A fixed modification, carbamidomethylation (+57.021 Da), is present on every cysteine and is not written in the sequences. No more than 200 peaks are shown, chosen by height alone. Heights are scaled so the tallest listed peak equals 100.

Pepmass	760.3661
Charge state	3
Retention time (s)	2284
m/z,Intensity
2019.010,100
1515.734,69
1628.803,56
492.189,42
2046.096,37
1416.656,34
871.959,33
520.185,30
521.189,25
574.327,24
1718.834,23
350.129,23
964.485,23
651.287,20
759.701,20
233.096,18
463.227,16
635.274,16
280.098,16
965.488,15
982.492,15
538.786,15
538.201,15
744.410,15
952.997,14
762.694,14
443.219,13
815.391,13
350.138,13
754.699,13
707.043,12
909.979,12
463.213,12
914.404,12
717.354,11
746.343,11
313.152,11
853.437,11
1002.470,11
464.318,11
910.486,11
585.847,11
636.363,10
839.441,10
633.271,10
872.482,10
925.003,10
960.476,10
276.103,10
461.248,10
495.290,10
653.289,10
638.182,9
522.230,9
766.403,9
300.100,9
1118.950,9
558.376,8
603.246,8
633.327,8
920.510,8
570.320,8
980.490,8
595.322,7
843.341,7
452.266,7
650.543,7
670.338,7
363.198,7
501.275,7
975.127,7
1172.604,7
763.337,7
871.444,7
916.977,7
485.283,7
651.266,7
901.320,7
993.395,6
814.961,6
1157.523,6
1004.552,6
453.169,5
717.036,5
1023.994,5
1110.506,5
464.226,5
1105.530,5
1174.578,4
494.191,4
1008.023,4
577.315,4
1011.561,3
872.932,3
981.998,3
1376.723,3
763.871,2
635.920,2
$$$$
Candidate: EMGGYLLVDEAHSM(+15.99)GVLGATGR, probability 90%
Modified residues: oxidation on M14; Formula: C96H155N27O33S2; Theoretical neutral mass: 2278.0722 Da; Error: +1.9 ppm; Matched intensity: 38%; Backbone bonds with an ion: 11 of 21; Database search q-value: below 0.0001; Protein match: Serine palmitoyltransferase (spt, A0A0H3C7E9); Location: 202-223; Protein's organism: Caulobacter vibrioides; Order taken from the database: D9-E10, A11-H12, S13-V16, G18-R22
Peak identities: 2019.010 y20, 1515.734 y15, 1628.803 y16, 1416.656 y14, 520.185 b5-H2O, 574.327 y6, 964.485 y10, 651.287 b6, 233.096 a2, 965.488 y10 M+1, 538.201 b5, 952.997 y18++, 754.699 prec-NH3+++, 717.354 y21+++, 746.343 b7-H2O, 633.271 b6-H2O, 461.248 y5, 300.100 b3-H2O, 1172.604 y12, 871.444 y17++

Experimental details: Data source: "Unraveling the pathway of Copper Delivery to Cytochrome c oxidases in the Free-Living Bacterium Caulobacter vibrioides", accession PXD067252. Biological source: Caulobacter vibrioides NA1000. Sample conditions: strain: NA1000; material: whole cells. The sample was digested using trypsin. These spectra were measured on timsTOF Pro.